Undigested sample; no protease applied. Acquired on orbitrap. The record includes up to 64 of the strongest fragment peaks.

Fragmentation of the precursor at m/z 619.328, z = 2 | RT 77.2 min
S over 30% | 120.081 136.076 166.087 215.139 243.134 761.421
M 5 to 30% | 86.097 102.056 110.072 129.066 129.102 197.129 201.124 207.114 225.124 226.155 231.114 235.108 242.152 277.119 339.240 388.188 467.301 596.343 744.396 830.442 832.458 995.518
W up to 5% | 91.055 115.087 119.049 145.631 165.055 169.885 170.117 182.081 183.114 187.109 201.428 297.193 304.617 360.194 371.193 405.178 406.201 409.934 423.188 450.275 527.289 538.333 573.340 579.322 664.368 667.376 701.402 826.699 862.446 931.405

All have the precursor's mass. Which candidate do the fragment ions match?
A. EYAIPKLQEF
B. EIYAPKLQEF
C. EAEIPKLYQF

Choose B, EIYAPKLQEF. Count the b and y ions that match: 4 for A, 8 for B and 1 for C.

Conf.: 99%
Peak assignments:
| m/z | ion |
|---|---|
| 86.097 | immonium L/I |
| 102.056 | a1 |
| 120.081 | immonium F |
| 136.076 | immonium Y |
| 166.087 | y1 |
| 207.114 | internal YA-CO |
| 215.139 | a2 |
| 225.124 | b2-H2O |
| 226.155 | internal PK |
| 235.108 | internal YA |
| 242.152 | internal LQ |
| 243.134 | b2 |
| 277.119 | y2-H2O |
| 297.193 | internal APK |
| 339.240 | internal PKL |
| 371.193 | internal LQE |
| 388.188 | b3-H2O |
| 405.178 | y3-H2O |
| 406.201 | b3 |
| 423.188 | y3 |
| 467.301 | internal PKLQ |
| 596.343 | internal PKLQE |
| 664.368 | y5 |
| 744.396 | y6-NH3 |
| 761.421 | y6 |
| 832.458 | y7 |
| 995.518 | y8 |